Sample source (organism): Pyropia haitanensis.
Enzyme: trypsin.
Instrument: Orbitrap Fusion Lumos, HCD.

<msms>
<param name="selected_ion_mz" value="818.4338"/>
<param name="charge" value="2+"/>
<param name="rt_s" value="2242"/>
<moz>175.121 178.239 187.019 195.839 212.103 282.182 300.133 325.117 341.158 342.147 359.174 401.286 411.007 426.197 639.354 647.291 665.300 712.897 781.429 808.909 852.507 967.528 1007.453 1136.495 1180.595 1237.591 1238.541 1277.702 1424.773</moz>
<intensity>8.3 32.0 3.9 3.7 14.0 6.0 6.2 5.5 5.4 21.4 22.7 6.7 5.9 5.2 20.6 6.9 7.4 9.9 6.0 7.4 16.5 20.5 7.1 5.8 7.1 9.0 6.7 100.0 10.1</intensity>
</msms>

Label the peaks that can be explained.
- y1, 175.12
- b2, 212.10
- b3-H2O, 341.16
- b3-NH3, 342.15
- b3, 359.17
- y3, 401.29
- internal PNVD, 426.20
- y12++, 639.35
- y13++, 712.90
- y8, 852.51
- y9, 967.53
- b11, 1136.50
- y12, 1277.70
- y13, 1424.77

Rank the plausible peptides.
NPFPNVDAHSGVLLR (prob. 0.99)

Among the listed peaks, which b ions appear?
b2, b3 and b11.

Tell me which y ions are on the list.
y1, y3, y8, y9, y12 and y13.

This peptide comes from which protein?
Uncharacterized protein (I4F81_004050, A0ACC3BTU6, Pyropia yezoensis), residues 508 to 522.